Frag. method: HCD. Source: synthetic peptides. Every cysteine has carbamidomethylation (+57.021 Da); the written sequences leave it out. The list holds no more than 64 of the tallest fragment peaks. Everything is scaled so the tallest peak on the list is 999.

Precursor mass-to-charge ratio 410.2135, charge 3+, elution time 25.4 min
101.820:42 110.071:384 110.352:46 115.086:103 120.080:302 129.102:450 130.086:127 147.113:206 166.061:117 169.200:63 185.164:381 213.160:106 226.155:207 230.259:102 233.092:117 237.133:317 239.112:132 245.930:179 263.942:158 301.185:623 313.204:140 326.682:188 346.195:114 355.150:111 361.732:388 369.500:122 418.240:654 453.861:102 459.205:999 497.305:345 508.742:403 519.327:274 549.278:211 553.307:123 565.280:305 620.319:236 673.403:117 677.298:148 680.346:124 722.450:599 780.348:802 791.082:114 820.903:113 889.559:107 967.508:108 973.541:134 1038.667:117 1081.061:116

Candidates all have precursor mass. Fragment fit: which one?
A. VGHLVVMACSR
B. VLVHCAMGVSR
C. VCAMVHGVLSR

Chosen: B (VLVHCAMGVSR). Series b and y, matched ions: 1 for A, 9 for B and 1 for C.

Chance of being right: 0.99
Fragment matches:
418.24,y4
549.28,y5
620.32,y6
780.35,y7
459.21,y8²⁺
508.74,y9²⁺
565.28,y10²⁺
213.16,b2
680.35,b6
185.16,a2
237.13,int VH
110.07,H immonium